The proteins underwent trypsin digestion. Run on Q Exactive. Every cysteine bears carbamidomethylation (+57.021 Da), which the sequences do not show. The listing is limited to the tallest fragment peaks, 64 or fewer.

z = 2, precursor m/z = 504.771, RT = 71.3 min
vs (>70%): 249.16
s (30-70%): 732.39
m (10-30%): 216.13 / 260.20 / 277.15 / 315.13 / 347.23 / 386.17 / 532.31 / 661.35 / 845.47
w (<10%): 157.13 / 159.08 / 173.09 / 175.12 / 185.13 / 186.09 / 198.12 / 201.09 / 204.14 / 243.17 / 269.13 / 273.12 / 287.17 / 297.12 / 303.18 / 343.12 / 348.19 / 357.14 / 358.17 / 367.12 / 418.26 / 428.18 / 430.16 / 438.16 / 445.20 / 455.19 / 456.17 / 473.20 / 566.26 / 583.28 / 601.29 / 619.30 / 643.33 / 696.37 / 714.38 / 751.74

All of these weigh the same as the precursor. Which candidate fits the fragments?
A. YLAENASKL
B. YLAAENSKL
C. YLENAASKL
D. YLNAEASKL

YLAENASKL, listed as A. Matched b and y ion counts: 9 for A, 7 for B, 6 for C and 6 for D.

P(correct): 99%
Marked peaks:
* 260.20 = y2
* 347.23 = y3
* 418.26 = y4
* 532.31 = y5
* 661.35 = y6
* 732.39 = y7
* 845.47 = y8
* 277.15 = b2
* 348.19 = b3
* 243.17 = y2-NH3
* 643.33 = y6-H2O
* 714.38 = y7-H2O
* 249.16 = a2
* 157.13 = int. LA-CO
* 159.08 = int. AS
* 173.09 = int. AE-CO
* 185.13 = int. LA
* 186.09 = int. NA
* 198.12 = int. SK-H2O
* 201.09 = int. AE
* 216.13 = int. SK
* 273.12 = int. NAS
* 287.17 = int. ASK
* 297.12 = int. AEN-H2O
* 315.13 = int. AEN
* 386.17 = int. AENA